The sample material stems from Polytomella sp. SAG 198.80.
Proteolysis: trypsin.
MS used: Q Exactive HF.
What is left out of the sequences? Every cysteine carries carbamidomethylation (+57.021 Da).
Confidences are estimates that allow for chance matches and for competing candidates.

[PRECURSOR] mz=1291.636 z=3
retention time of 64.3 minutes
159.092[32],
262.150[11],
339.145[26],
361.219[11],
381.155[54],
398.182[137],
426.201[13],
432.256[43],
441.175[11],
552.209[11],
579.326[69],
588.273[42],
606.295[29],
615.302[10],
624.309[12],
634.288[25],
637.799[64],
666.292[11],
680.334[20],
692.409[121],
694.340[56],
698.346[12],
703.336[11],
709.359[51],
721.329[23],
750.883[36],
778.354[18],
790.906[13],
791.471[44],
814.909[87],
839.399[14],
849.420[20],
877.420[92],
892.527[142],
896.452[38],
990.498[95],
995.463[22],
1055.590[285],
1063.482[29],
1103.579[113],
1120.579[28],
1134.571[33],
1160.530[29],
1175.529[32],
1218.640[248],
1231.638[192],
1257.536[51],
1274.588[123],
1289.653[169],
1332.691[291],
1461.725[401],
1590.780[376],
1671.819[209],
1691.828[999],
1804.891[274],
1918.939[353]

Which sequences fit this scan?
NPWPNVDAHSGVLLQYYNITEENYYTVLFAVSR
ID confidence: firm

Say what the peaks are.
262.150 y2+ | 361.219 y3+ | 432.256 y4+ | 579.326 y5+ | 692.409 y6+ | 791.471 y7+ | 892.527 y8+ | 1055.590 y9+ | 1218.640 y10+ | 1332.691 y11+ | 1461.725 y12+ | 1590.780 y13+ | 1691.828 y14+ | 1804.891 y15+ | 1918.939 y16+ | 398.182 b3+ | 1175.529 b11+ | 588.273 b11++ | 1274.588 b12+ | 637.799 b12++ | 694.340 b13++ | 750.883 b14++ | 814.909 b15++ | 896.452 b16++ | 381.155 b3-NH3+ | 426.201 internal-PNVD | 441.175 internal-YYN | 159.092 immonium W

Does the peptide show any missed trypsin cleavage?
None.

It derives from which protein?
Citrate synthase (PPAR00522_LOCUS15355, A0A6U0X887, Polytomella parva), residues 397 to 429.

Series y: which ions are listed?
y2, y3, y4, y5, y6, y7, y8, y9, y10, y11, y12, y13, y14, y15 and y16.